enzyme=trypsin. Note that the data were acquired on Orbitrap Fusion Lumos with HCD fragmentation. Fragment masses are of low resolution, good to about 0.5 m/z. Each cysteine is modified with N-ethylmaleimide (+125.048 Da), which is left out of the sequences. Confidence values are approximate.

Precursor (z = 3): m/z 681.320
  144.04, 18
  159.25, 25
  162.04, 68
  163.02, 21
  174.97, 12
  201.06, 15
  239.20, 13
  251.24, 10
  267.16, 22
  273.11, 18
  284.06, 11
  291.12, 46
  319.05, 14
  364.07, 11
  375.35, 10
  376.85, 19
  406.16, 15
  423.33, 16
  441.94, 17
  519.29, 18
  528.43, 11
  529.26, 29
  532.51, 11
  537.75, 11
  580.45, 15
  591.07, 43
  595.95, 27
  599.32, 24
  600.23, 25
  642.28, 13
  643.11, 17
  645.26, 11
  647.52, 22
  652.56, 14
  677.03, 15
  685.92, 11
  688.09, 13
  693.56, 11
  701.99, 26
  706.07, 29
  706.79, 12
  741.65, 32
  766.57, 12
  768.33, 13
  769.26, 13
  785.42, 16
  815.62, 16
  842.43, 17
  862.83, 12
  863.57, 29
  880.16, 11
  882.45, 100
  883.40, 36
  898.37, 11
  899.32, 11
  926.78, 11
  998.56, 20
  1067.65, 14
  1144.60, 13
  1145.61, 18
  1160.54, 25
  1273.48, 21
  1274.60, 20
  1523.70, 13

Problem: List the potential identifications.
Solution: (+42.01)-FESIIHEFDPWFNYR
Conf.: 85%
Runners-up: other, 15%

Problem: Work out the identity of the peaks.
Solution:
599.32: y4
785.42: y5
882.45: y6
441.94: y6++
1144.60: y8
1273.48: y9
706.07: y10++
1523.70: y11
862.83: y13++
319.05: b2
406.16: b3
519.29: b4
898.37: b7
1160.54: b9
768.33: y5-NH3
162.04: a1
291.12: a2
159.25: Imm-W
883.40: y6 isotope
1274.60: y9 isotope

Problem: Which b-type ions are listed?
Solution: b2, b3, b4, b7 and b9.

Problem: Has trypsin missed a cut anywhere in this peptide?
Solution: No site was missed.

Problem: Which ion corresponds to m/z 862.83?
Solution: m/z 862.83 is identified as y13++, representing the last 13 residues (SIIHEFDPWFNYR), charge 2+.